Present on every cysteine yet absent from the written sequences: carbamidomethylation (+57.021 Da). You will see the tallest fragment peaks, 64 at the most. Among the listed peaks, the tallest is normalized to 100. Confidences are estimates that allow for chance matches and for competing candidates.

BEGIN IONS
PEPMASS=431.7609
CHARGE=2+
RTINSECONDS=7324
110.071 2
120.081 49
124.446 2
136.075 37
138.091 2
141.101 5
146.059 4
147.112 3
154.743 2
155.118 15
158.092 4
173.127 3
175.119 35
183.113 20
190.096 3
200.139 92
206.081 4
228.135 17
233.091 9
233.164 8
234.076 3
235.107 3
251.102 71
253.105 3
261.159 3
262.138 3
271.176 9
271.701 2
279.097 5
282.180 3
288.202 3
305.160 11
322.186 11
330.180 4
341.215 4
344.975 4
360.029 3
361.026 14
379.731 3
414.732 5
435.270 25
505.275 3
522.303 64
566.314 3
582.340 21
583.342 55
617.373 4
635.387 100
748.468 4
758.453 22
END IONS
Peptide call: NLLSFLR
Confidence: fair
Alternatives: NILSFLR (speculative)
What each peak is, taking the likeliest candidate:
120.08	imm(F)
158.09	y1-NH3
175.12	y1
200.14	a2
228.14	b2
233.16	int. FL-CO
235.11	int. SF
261.16	int. FL
271.18	y2-NH3
288.20	y2
341.22	b3
435.27	y3
505.28	y4-NH3
522.30	y4
617.37	y5-H2O
635.39	y5
748.47	y6

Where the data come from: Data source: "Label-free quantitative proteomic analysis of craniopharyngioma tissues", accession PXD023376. Organism: Homo sapiens. Label-free proteomic comparison of the two craniopharyngioma subtypes, adamantinomatous (ACP) and papillary (PCP), using frozen tumor tissue. Six ACP and six PCP tumors were each analysed by single-run LC-MS/MS to find subtype-associated protein changes. Sample conditions: material: tumor tissue; clinical group: adamantinomatous craniopharyngioma. Proteins were subjected to digestion with trypsin. Acquisition details: instrument Q Exactive Plus, fragmentation HCD.